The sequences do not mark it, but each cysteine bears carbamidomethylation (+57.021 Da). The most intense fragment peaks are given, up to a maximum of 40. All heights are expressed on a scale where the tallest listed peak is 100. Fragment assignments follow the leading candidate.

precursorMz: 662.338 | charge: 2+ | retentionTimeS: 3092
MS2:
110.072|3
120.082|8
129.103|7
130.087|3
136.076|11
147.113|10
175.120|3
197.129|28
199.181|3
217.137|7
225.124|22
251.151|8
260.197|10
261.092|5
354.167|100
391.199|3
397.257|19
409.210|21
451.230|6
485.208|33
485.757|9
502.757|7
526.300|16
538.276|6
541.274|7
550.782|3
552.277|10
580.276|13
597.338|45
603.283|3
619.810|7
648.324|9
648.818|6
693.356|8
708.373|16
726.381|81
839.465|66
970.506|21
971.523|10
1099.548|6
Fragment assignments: 354.167 = b3; 726.381 = y6; 839.465 = y7; 597.338 = y5; 485.208 = b4; 197.129 = a2; 225.124 = b2; 970.506 = y8; 397.257 = y3; 708.373 = y6-H2O; 526.300 = y4; 580.276 = b5-H2O; 147.113 = y1; 260.197 = y2; 485.757 = y8++; 251.151 = internal-HL; 129.103 = y1-H2O; 541.274 = y9-H2O++; 1099.548 = y9; 451.230 = internal-AEHL; 261.092 = internal-EM; 110.072 = imm(H); 130.087 = y1-NH3
Leading candidate: [Gln->pyro-Glu]-QIEMLEAEHLK [99%]
Mods: cyclisation to pyroglutamate on the N-terminus | Elemental formula: C58H94N14O19S | Matched intensity: 81% | Bonds covered: 9 of 10 | Source protein: Leucine-rich repeat-containing protein 40 (LRRC40, Q9H9A6) | Species: Homo sapiens | Observed mass: 1322.661 Da | Stretches of unproven order: Q1-I2

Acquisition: Sample origin: Homo sapiens. Peptide fragmentation: HCD.